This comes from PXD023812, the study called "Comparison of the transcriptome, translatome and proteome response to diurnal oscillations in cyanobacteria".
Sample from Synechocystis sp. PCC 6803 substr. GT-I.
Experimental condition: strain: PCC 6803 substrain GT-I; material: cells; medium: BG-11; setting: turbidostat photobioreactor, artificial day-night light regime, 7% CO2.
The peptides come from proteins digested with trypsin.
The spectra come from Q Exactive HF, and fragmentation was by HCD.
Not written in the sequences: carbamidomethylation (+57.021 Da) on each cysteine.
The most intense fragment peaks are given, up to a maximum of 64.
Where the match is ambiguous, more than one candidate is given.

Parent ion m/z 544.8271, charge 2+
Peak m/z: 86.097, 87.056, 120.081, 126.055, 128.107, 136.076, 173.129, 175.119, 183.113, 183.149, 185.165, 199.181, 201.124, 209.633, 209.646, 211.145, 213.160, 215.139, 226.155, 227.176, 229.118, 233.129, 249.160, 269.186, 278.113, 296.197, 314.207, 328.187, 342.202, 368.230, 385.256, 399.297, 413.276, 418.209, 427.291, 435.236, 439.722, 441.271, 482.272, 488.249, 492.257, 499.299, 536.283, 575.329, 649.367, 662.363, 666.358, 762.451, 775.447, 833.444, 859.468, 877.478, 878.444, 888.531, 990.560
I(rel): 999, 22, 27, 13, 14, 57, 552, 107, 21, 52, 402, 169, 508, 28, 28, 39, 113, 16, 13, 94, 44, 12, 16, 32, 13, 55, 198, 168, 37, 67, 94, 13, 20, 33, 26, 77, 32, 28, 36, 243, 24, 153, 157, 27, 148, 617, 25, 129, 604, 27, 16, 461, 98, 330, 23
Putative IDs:
- SLILYNPLR (0.99)
Modifications: none
Explained intensity: 69%
Protein match: 16.6 kDa small heat shock protein, molecular chaperon (hsp17, P72977)
Protein's organism: Synechocystis sp.
Residues whose order the peaks leave open: S1-L2, P7-L8
Peak labels: 86.097 Imm-L/I | 87.056 Imm-N | 136.076 Imm-Y | 173.129 a2+ | 175.119 y1+ | 183.113 b2-H2O+ | 183.149 internal-PL-CO | 199.181 internal-LI-CO | 201.124 b2+ | 211.145 internal-PL | 227.176 internal-LI | 278.113 internal-YN | 296.197 b3-H2O+ | 314.207 b3+ | 368.230 y3-NH3+ | 385.256 y3+ | 399.297 a4+ | 427.291 b4+ | 482.272 y4-NH3+ | 488.249 internal-LYNP | 499.299 y4+ | 662.363 y5+ | 775.447 y6+ | 888.531 y7+
Likely co-fragmented peptide: VIDLLTPYR, charge 2, m/z 545.32; its peaks: 213.160 b2+ | 328.187 b3+ | 435.236 y3+ | 441.271 b4+ | 536.283 y4+ | 649.367 y5+ | 762.451 y6+ | 877.478 y7+ | 990.560 y8+